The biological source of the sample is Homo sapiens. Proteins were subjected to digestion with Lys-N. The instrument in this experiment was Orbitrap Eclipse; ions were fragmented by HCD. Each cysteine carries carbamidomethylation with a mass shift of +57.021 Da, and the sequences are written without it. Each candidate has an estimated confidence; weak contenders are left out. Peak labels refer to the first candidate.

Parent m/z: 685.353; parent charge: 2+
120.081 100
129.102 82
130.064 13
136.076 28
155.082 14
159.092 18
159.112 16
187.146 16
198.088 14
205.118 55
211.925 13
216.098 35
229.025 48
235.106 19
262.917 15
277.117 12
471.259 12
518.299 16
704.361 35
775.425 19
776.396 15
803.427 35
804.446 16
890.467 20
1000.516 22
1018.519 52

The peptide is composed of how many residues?
12 residues in total.

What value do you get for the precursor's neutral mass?
1368.691 Da. Working: subtract the proton mass 1.00728 from the m/z, then multiply by 2.

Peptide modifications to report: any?
The answer is no.

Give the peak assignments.
Imm-F at 120.081, int. SQ-18 at 198.088, y2 at 205.118, int. SQ at 216.098, int. FS at 235.106, int. EF at 277.117, b4 at 518.299, b6 at 704.361, b7 at 803.427, b8 at 890.467, b9-18 at 1000.516, b9 at 1018.519

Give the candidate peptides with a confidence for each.
KEFIEGVSQFSV
Match probability: 99%

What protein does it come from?
Calcineurin subunit B type 1 (PPP3R1, P63098), residues 73 to 84.

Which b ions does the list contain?
b4, b6, b7, b8 and b9.

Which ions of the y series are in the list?
y2.

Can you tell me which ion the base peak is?
What appears at m/z 120.081 is Imm-F, namely the immonium ion of phenylalanine.